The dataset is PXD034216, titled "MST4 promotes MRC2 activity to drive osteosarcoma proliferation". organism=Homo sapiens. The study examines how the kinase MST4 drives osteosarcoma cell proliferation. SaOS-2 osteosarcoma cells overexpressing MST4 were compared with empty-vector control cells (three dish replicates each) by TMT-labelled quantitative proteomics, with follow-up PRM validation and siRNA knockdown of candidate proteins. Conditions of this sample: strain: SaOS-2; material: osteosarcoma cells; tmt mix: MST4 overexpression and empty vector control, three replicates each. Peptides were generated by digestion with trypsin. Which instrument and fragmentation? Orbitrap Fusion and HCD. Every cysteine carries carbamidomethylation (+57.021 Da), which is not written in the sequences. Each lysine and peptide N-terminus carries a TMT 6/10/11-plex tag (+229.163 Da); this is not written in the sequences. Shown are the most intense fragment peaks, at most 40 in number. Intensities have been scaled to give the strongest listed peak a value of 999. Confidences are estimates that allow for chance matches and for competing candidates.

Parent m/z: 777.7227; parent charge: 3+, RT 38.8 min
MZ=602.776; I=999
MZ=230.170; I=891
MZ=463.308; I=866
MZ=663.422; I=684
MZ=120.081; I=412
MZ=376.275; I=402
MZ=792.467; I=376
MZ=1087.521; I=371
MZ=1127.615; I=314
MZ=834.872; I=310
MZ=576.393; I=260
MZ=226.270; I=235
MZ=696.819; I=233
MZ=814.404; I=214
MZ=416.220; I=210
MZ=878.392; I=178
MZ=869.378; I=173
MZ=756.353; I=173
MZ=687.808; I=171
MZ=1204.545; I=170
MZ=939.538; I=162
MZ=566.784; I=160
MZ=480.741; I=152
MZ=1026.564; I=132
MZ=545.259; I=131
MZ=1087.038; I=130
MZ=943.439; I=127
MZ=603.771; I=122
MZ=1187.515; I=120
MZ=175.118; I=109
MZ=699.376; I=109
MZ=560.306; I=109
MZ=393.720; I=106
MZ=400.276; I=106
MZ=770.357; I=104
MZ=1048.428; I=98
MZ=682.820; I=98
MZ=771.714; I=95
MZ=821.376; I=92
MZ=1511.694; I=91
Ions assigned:
602.78	b8^2
230.17	whole tag
463.31	y2
663.42	y4
120.08	imm(F)
376.28	y1
792.47	y5
1127.62	y8
834.87	b12^2
576.39	y3
696.82	b10^2
814.40	b5-NH3
416.22	b5^2
878.39	b13^2
869.38	b13-H2O^2
687.81	b10-H2O^2
1204.55	b8
939.54	y6
480.74	b6^2
1026.56	y7
545.26	b7^2
1187.52	b8-NH3
699.38	b4-NH3
560.31	b3
400.28	b2
770.36	b11^2
771.71	prec-H2O^3
Putative peptide: GLCRDEEDTSFESLSK
Estimated probability: 99%
Molecular formula: C92[13C]8H161N23[15N]2O36S
Calculated mass: 2330.1466 Da
Explained intensity: 81%
Bonds covered: 13 of 15
Protein match: TRAF family member-associated NF-kappa-B activator (TANK, Q92844)
Location: 216-231
Residues whose order the peaks leave open: G1-L2, R4-D5